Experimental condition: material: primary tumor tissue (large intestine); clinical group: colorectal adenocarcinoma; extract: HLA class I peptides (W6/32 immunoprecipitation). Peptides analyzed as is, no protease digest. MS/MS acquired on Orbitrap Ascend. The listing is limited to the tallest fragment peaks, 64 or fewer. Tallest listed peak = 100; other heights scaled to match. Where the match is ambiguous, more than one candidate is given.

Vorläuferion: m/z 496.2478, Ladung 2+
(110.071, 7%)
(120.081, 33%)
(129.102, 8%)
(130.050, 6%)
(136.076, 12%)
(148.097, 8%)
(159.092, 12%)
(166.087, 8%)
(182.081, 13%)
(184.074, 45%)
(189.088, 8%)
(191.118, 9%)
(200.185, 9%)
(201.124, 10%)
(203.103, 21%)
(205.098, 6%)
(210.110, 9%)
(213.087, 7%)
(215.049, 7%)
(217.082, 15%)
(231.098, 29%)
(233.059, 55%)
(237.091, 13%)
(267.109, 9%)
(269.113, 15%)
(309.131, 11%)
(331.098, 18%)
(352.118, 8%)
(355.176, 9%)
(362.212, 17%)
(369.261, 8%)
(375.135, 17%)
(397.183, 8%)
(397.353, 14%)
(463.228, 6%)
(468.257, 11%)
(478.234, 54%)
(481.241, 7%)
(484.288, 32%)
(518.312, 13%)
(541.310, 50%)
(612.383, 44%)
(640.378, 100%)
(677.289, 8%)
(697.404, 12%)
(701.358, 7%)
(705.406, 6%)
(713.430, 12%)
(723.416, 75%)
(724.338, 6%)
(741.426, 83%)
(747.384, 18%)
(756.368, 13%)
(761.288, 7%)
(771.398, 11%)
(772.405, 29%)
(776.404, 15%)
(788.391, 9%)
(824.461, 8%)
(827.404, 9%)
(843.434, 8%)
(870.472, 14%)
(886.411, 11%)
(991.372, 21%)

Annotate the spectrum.
233.059 is y2-H2O; 352.118 is y3; 362.212 is b7-H2O^2; 369.261 is b3; 484.288 is b4; 541.310 is b5; 612.383 is a6; 640.378 is b6; 713.430 is a7; 723.416 is b7-H2O; 741.426 is b7; 870.472 is b8

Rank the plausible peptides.
RLVDGVTEC, secure, 99%

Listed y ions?
y3.

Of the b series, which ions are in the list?
b3, b4, b5, b6, b7 and b8.

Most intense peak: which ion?
The m/z 640.378 peak is b6, meaning the first 6 residues (RLVDGV), charge 1+.